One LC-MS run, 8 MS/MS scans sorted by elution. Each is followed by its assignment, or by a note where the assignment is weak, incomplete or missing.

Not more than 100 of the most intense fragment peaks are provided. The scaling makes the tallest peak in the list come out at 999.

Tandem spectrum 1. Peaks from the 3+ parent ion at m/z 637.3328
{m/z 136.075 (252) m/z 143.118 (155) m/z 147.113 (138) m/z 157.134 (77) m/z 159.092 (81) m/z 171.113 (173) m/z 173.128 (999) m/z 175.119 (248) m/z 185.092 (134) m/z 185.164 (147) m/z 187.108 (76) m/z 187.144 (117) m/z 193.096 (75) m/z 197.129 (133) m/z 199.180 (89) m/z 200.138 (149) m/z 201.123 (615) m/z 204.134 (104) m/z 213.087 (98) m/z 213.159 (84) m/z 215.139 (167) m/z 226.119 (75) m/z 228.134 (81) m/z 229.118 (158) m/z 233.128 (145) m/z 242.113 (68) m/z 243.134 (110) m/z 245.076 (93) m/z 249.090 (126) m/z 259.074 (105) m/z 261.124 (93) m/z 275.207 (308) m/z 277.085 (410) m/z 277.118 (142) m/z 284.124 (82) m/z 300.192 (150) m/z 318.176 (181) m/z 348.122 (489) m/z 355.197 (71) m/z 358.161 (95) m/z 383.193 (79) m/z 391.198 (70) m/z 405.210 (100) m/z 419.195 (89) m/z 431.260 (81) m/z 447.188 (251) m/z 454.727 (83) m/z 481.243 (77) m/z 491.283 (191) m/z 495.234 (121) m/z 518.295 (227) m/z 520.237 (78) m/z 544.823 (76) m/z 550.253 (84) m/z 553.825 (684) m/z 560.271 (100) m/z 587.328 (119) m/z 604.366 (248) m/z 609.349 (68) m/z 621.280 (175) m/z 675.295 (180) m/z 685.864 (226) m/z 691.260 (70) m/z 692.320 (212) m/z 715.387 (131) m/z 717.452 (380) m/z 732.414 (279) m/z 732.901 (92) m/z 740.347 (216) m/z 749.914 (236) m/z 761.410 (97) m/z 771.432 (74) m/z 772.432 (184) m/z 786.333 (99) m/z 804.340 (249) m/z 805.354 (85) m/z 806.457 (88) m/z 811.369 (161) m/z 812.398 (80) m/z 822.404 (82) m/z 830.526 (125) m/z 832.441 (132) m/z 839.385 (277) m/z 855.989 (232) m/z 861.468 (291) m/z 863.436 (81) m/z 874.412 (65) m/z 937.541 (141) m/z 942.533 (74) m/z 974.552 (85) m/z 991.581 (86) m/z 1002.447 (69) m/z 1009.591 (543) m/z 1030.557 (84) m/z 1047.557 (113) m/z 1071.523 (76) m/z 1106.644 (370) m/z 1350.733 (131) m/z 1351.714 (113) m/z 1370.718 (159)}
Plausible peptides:
1) M(+15.99)EAVLDEP(+15.99)YILLTDKK [possible]
Marked peaks: imm. Y = 136.075, y1 = 147.113, y3-NH3++ = 187.108, b2-CH4SO = 213.087, a2 = 249.090, b2-H2O = 259.074, y2 = 275.207, b2 = 277.085, b3-CH4SO = 284.124, b3 = 348.122, internal LDE = 358.161, b4-CH4SO = 383.193, a4 = 419.195, b4 = 447.188, y4 = 491.283, y9-H2O++ = 544.823, y9++ = 553.825, b5 = 560.271, y5-NH3 = 587.328, y5 = 604.366, y10-H2O++ = 609.349, b6 = 675.295, y6 = 717.452, y12++ = 732.414, b7-CH4SO = 740.347, b7-H2O = 786.333, b7 = 804.340, y7 = 830.526, y9 = 1106.644, y11 = 1350.733

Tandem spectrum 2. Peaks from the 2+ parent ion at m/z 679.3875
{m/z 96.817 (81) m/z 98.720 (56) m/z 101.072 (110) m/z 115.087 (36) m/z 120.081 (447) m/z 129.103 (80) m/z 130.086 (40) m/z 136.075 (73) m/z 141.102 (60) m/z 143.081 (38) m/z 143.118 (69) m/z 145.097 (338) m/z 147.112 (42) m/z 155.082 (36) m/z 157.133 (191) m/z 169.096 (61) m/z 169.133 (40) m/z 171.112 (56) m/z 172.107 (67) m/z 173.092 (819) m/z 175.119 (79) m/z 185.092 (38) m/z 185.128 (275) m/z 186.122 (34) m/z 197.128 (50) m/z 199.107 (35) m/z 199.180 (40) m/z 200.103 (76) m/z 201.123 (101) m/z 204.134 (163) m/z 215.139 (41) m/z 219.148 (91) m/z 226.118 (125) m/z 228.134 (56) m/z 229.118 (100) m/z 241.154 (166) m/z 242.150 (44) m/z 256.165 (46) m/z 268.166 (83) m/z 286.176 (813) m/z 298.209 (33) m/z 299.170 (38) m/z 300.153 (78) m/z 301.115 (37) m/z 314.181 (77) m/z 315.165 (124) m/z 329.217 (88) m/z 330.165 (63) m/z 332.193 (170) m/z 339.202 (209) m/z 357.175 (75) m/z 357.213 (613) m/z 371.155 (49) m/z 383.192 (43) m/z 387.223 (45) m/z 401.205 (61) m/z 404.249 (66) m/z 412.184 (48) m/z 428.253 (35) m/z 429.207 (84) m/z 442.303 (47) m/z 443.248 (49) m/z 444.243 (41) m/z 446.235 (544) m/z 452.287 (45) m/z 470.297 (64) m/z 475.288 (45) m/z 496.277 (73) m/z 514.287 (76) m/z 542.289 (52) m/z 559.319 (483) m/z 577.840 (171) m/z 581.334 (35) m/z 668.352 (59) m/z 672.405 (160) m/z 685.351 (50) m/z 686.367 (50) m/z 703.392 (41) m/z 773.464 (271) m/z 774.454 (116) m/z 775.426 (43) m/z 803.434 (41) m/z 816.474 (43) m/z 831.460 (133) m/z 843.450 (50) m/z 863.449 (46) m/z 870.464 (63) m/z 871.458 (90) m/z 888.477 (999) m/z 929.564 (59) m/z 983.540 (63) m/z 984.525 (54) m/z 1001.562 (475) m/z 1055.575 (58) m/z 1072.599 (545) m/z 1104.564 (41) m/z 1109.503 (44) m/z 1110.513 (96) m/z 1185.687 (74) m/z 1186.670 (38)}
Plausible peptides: no peptide assigned

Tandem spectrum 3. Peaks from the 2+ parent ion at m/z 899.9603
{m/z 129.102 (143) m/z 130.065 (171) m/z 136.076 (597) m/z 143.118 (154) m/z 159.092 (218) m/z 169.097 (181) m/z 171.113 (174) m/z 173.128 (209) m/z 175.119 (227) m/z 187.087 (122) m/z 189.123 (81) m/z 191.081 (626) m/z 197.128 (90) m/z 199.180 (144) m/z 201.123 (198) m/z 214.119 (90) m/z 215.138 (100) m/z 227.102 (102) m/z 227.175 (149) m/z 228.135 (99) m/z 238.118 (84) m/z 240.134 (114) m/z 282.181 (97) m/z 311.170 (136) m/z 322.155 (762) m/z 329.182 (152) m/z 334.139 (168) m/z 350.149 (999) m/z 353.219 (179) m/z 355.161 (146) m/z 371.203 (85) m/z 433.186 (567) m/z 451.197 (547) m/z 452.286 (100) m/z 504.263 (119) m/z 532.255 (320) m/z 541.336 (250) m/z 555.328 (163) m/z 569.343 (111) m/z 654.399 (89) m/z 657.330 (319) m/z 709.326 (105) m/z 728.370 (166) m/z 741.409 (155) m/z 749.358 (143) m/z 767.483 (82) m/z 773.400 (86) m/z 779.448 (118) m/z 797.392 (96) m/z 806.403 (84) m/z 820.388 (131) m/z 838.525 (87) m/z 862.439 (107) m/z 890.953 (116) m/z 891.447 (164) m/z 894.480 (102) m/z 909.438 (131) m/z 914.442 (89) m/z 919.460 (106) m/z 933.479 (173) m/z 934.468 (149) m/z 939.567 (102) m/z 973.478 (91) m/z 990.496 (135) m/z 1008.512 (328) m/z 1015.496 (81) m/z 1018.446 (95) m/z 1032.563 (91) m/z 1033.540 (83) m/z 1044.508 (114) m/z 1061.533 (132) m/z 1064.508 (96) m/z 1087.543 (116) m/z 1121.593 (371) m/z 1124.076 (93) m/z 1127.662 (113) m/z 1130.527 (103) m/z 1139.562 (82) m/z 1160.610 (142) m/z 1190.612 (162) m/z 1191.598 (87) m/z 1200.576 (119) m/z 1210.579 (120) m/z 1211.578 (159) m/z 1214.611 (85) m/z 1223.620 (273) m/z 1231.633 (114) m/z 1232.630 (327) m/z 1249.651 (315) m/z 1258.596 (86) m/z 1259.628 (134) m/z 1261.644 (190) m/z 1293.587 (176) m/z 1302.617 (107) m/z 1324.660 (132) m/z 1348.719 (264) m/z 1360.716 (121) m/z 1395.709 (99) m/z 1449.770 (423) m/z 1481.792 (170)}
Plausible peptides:
1) YWTVQLNDTHPAIAVA [confident]
Modifications: none | Calculated mass: 1797.9050 Da | Intensity explained: 50%
Marked peaks: imm. Y = 136.076, imm. W = 159.092, internal PA = 169.097, y2-H2O = 171.113, internal TV-CO = 173.128, y2 = 189.123, internal TV = 201.123, internal VQ = 228.135, internal PAI = 282.181, internal TVQ-H2O = 311.170, a2 = 322.155, internal TVQ = 329.182, b2 = 350.149, internal PAIA = 353.219, b3-H2O = 433.186, b3 = 451.197, internal PAIAV = 452.286, b4-H2O = 532.255, y6 = 541.336, b6-H2O = 773.400, y8 = 779.448, b14-NH3++ = 797.392, p-H2O++ = 890.953, p-NH3++ = 891.447, y9 = 894.480, y10-H2O = 990.496, y10 = 1008.512, y11 = 1121.593, y12-H2O = 1231.633, y12-NH3 = 1232.630, y12 = 1249.651, b10 = 1258.596, y13 = 1348.719, y14 = 1449.770

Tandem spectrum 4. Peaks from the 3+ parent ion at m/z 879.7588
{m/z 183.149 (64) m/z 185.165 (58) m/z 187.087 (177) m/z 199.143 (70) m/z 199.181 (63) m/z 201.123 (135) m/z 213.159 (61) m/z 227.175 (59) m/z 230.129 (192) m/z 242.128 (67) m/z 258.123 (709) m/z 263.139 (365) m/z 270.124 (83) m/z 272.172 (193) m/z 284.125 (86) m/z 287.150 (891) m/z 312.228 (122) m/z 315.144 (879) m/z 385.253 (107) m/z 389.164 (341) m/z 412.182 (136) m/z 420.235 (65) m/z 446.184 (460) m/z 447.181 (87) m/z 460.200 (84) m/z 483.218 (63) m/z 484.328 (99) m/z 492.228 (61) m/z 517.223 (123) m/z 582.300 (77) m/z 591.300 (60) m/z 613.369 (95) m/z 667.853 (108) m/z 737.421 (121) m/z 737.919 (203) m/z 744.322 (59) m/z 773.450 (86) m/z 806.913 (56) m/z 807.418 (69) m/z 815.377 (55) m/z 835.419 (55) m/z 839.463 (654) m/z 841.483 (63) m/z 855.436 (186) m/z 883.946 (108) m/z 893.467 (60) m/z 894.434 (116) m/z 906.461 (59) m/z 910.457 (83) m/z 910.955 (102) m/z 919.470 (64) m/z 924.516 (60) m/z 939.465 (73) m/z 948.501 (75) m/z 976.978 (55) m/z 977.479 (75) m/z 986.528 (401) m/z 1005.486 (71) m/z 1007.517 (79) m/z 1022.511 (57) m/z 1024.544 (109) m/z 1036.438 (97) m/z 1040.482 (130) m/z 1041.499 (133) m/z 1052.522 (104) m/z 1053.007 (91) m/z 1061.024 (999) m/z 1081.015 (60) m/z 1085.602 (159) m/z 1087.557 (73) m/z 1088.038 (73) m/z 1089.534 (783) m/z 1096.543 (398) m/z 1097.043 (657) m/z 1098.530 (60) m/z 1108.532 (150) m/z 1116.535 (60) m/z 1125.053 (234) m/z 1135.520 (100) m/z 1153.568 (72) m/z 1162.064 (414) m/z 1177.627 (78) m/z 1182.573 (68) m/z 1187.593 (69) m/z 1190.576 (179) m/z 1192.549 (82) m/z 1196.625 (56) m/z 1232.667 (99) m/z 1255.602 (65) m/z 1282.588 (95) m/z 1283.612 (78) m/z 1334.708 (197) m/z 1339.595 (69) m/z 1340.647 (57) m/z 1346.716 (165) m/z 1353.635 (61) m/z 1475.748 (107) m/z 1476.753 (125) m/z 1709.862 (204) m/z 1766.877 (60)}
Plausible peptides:
1) (+57.02)-AWMAPADQPHENFVFPEEVLPR [possible]
2) AWM(+57.02)APADQPHENFVFPEEVLPR [unlikely]
The peaks do not settle the modification site.
Marked peaks for the leading candidate: internal VL-CO = 185.165, internal VL = 213.159, y2 = 272.172, internal PAD = 284.125, a2 = 287.150, b2 = 315.144, y3 = 385.253, internal WMA = 389.164, internal PADQ = 412.182, y7++ = 420.235, b3 = 446.184, y4 = 484.328, b4 = 517.223, y5 = 613.369, y13++ = 806.913, y13++ isotope = 807.418, y7 = 839.463, y14++ = 855.436, y15-H2O++ = 910.457, y15-NH3++ = 910.955, y15++ = 919.470, y16++ = 976.978, y16++ isotope = 977.479, y8 = 986.528, y18-NH3++ = 1052.522, y18++ = 1061.024, y9 = 1085.602, y19-NH3++ = 1088.038, y19++ = 1096.543, y19++ isotope = 1097.043, y20++ = 1162.064, y10 = 1232.667, y11 = 1346.716, y12 = 1475.748, y12 isotope = 1476.753, y14 = 1709.862

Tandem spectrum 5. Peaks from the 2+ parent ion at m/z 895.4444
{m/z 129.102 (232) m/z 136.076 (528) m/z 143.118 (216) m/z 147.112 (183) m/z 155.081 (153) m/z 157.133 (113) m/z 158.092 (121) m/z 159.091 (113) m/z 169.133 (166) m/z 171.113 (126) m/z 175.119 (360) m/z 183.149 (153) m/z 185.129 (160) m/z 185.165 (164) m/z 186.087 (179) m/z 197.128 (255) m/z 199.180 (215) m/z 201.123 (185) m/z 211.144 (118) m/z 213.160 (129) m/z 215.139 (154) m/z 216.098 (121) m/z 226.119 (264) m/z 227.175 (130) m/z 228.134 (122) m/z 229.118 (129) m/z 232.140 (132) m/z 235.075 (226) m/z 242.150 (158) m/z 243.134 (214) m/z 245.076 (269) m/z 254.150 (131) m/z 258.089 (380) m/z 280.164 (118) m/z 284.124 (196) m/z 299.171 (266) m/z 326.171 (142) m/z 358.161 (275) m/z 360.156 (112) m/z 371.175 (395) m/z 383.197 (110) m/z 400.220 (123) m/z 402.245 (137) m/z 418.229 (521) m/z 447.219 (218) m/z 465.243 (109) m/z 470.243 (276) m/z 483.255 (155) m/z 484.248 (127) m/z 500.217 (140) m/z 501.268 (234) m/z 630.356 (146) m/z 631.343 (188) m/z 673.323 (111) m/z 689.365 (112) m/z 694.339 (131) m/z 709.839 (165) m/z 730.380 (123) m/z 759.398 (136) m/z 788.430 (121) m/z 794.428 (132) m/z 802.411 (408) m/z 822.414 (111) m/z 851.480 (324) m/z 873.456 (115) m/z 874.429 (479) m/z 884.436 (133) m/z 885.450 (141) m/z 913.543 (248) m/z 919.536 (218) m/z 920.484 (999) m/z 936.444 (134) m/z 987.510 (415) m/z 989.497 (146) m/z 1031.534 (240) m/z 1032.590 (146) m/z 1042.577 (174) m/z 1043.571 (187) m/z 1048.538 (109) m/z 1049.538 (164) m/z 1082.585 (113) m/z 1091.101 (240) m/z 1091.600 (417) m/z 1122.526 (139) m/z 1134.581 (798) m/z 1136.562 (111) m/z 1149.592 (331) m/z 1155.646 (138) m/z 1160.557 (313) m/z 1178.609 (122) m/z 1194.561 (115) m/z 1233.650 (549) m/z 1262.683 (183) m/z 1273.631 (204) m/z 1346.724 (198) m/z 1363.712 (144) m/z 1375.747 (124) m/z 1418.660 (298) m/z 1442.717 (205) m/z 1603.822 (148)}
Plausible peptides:
1) N(+0.98)APC(+57.02)IVFIDEIDAVGR [likely]
2) NAPC(+57.02)IVFIDEIDAVGR as its M+1 isotope [unlikely]
The extra dalton could be deamidation or an isotope peak.
Marked peaks for the leading candidate: y1-NH3 = 158.092, y1 = 175.119, internal AVG = 228.134, y2 = 232.140, b3 = 284.124, internal IDE = 358.161, internal PC(+57.02)I = 371.175, y4 = 402.245, internal PC(+57.02)IV = 470.243, y6 = 630.356, y7 = 759.398, y14++ = 802.411, y8 = 874.429, y9 = 987.510, y10 = 1134.581, y11 = 1233.650, y12 = 1346.724, y14 = 1603.822

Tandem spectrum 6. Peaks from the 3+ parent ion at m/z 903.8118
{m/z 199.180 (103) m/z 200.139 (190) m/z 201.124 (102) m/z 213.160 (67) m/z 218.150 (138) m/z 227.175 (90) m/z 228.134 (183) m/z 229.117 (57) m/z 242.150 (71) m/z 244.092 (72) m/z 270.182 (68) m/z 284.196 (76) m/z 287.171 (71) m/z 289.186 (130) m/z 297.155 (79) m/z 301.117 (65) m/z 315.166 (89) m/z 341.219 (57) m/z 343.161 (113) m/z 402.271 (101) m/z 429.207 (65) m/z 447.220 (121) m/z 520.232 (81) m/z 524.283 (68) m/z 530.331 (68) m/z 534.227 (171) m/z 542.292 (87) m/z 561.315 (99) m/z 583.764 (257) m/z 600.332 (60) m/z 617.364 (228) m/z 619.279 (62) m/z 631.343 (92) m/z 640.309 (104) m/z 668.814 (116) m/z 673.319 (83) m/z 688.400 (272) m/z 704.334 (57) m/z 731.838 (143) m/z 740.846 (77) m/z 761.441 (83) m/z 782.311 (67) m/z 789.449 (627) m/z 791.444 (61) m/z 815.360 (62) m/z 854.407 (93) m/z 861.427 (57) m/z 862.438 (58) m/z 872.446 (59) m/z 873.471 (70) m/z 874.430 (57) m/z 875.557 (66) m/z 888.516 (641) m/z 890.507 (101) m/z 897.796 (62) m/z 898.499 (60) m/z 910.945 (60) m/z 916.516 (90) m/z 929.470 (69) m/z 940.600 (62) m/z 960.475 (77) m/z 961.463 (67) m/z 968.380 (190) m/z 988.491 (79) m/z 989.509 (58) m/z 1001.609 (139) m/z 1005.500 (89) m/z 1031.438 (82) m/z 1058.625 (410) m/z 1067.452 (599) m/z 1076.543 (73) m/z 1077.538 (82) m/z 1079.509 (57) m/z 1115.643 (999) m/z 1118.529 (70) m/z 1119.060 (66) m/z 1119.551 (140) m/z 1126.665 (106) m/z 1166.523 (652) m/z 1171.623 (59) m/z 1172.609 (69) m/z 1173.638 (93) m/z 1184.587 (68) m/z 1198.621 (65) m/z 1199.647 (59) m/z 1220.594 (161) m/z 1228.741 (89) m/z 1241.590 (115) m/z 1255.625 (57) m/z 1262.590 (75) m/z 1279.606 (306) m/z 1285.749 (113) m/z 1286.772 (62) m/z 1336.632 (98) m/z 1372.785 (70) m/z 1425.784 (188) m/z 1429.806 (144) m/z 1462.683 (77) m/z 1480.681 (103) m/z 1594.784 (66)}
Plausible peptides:
1) SDQQHWDAVVIGSGIGGLVTASQLAAK as its M+1 isotope [probable]
Modifications: none | Calculated mass: 2707.3929 Da | Intensity explained: 65%
Marked peaks: y2-H2O = 200.139, y2-NH3 = 201.124, internal VI = 213.160, y2 = 218.150, internal GIG = 228.134, internal QL = 242.150, internal DQ = 244.092, internal AVV = 270.182, y3 = 289.186, internal IGSG = 315.166, internal IGGL = 341.219, y4 = 402.271, y5 = 530.331, b9++ = 534.227, b10++ = 583.764, y6-NH3 = 600.332, y6 = 617.364, b11++ = 640.309, b12++ = 668.814, y7 = 688.400, b14-H2O++ = 731.838, b14++ = 740.846, b6 = 782.311, y8 = 789.449, b17++ = 854.407, y9 = 888.516, p-NH3+++ = 897.796, b18++ = 910.945, b19++ = 960.475, b8 = 968.380, y10 = 1001.609, y11 = 1058.625, b9 = 1067.452, y12 = 1115.643, b10 = 1166.523, y13 = 1228.741, b11-NH3 = 1262.590, b11 = 1279.606, y14 = 1285.749, b12 = 1336.632, y15 = 1372.785, y16 = 1429.806, b14-H2O = 1462.683, b14 = 1480.681

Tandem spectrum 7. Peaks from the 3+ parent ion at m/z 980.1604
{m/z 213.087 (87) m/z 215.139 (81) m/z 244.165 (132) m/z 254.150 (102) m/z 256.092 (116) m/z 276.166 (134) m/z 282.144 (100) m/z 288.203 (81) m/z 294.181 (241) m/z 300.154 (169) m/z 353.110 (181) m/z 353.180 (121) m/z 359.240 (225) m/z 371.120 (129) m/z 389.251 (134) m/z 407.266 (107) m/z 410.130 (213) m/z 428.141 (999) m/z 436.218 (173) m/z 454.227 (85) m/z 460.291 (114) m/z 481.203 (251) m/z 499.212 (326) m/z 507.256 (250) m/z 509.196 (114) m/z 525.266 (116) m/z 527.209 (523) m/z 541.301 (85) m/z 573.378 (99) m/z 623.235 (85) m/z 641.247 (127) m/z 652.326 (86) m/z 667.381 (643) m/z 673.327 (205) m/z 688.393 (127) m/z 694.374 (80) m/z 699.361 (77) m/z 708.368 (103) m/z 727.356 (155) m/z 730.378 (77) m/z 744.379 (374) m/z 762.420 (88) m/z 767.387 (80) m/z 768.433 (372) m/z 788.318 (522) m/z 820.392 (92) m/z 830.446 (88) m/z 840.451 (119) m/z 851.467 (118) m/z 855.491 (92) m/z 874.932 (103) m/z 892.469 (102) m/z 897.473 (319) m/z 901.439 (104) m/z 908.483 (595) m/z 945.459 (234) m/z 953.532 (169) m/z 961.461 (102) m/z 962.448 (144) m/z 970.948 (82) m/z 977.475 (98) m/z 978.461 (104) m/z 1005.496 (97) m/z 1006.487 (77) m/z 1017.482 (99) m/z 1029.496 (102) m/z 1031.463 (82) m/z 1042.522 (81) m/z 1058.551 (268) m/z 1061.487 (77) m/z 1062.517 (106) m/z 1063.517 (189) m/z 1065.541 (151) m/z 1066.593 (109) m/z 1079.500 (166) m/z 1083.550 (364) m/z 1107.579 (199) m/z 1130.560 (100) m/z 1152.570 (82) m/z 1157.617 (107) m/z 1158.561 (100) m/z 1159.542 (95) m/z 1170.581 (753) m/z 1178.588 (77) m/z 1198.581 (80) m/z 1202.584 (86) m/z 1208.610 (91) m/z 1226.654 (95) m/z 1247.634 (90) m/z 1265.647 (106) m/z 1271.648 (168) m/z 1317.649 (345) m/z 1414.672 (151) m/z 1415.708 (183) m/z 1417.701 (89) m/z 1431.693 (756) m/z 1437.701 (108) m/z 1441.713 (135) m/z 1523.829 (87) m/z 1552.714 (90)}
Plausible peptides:
1) VAELGAGEILLTSMDGDGTQAGYDLALTR as its M+1 isotope [confident]
Modifications: none | Calculated mass: 2936.4437 Da | Intensity explained: 20%
Marked peaks: y2 = 276.166, b3-H2O = 282.144, b3 = 300.154, y3 = 389.251, y4 = 460.291, b6 = 541.301, y5 = 573.378, y6 = 688.393, b8 = 727.356, b9 = 840.451, y7 = 851.467, y8 = 908.483, b10 = 953.532, y10 = 1107.579, y22++ = 1170.581, y11 = 1208.610, y12-H2O = 1247.634, y12 = 1265.647, y14 = 1437.701, y15 = 1552.714

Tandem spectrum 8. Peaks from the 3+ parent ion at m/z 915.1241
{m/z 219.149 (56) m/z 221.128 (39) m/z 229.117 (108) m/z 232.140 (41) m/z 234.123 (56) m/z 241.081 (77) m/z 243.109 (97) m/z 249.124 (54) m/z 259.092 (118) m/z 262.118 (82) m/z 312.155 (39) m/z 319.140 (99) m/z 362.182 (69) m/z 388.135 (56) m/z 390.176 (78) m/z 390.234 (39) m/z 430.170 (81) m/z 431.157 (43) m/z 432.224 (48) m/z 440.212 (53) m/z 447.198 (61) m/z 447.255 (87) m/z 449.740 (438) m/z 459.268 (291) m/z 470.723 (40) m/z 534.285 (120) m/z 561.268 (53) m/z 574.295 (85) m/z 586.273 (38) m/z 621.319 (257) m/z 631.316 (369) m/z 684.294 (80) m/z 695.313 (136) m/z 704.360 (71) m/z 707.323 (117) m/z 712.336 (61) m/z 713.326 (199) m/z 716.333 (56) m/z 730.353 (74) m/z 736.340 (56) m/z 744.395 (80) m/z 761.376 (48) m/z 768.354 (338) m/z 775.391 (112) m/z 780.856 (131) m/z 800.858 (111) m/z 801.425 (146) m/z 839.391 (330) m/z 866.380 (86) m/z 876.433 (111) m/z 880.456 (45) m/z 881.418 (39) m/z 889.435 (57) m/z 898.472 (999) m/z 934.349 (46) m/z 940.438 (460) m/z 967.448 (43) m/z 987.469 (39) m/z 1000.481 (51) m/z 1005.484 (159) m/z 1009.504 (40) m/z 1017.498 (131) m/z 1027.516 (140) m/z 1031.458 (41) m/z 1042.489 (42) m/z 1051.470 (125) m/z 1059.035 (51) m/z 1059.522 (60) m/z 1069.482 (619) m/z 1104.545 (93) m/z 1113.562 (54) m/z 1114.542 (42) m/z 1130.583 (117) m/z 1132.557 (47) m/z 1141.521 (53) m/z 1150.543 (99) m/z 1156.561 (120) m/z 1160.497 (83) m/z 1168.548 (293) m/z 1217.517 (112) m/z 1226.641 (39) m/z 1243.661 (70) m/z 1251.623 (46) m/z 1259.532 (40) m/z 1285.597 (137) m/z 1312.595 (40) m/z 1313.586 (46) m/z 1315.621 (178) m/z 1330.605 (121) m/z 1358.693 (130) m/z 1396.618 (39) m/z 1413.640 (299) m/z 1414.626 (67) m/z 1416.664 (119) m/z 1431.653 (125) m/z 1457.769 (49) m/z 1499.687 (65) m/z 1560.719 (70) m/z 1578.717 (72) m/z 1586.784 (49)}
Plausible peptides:
1) NFGIESLQQILDVEEEPGLGN(+0.98)GGLGR as its M+1 isotope [probable]
Modifications: deamidation on N21 | Calculated mass: 2741.3508 Da | Intensity explained: 36%
Marked peaks: y2 = 232.140, a2 = 234.123, b2 = 262.118, b3 = 319.140, internal EEE = 388.135, b4 = 432.224, internal PGLGN(+0.98) = 440.212, y10++ = 449.740, y5 = 459.268, b5 = 561.268, y6 = 574.295, y7 = 631.316, y8 = 744.395, b7 = 761.376, y9 = 801.425, b8 = 889.435, y10 = 898.472, b9-NH3 = 1000.481, y11-H2O = 1009.504, b9 = 1017.498, y11 = 1027.516, b10-NH3 = 1113.562, b10 = 1130.583, y12 = 1156.561, b11-NH3 = 1226.641, b11 = 1243.661, y13 = 1285.597, b12 = 1358.693, b13 = 1457.769, y15 = 1499.687, b14 = 1586.784

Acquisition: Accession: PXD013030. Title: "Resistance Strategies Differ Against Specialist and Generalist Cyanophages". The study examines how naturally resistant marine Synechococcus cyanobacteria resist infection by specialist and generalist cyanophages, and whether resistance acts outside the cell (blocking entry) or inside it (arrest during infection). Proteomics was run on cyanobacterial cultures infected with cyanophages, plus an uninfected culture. Sample conditions: organism: Synechococcus; treatment: cyanophage infection. Digest: trypsin. Run on Q Exactive, fragmented with HCD.